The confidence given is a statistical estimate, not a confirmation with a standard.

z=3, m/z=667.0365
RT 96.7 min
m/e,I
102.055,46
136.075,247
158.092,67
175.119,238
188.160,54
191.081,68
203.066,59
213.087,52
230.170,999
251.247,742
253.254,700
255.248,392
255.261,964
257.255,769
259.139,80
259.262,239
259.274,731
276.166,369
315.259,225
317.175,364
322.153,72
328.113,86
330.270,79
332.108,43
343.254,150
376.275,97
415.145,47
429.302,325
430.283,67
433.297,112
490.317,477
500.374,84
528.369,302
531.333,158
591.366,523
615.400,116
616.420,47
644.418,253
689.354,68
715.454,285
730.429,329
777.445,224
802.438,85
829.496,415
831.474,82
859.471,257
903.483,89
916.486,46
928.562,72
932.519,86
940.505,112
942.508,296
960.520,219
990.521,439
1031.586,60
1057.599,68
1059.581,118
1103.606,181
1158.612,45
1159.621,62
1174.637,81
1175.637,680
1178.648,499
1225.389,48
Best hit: K[TMT6plex]AVSDETVYWTGGK[TMT6plex] - confident, 99%
Mods: a TMT 6/10/11-plex tag on K1 and a TMT 6/10/11-plex tag on K14
Theoretical neutral mass: 1998.0828 Da
Bonds covered: 12 of 13
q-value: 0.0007
From protein: Metalloendopeptidase (MGAL_10B038792, A0A8B6CNH6)
Residues: 106-119
Measured neutral mass: 1998.088 Da
Stretches of unproven order: K1-A2
Matched peaks: 376.28 [y1+]; 433.30 [y2+]; 490.32 [y3+]; 591.37 [y4+]; 777.45 [y5+]; 940.51 [y6+]; 429.30 [b2+]; 528.37 [b3+]; 615.40 [b4+]; 730.43 [b5+]; 859.47 [b6+]; 960.52 [b7+]; 1059.58 [b8+]; 942.51 [b7-H2O+]; 330.27 [a1+]; 500.37 [a3+]; 831.47 [a6+]; 932.52 [a7+]; 1031.59 [a8+]; 332.11 [internal SDE]; 102.06 [E immonium]; 136.08 [Y immonium]; 230.17 [whole tag]

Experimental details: This sample is of Mytilus galloprovincialis origin. Mediterranean mussels were challenged with waterborne Vibrio splendidus for 24 hours and hemolymph proteomes were compared with unchallenged controls. Hemocytes and serum were analysed separately, each as a TMT 10-plex of 5 control and 5 infected pools, fractionated into 8 high-pH fractions. Experimental condition: run type: fraction series; material: hemocytes; tmt mix: 5 control and 5 Vibrio splendidus infected pools; fraction: high pH fraction 5. Enzyme: trypsin. Mass spectrometer: LTQ Orbitrap Elite.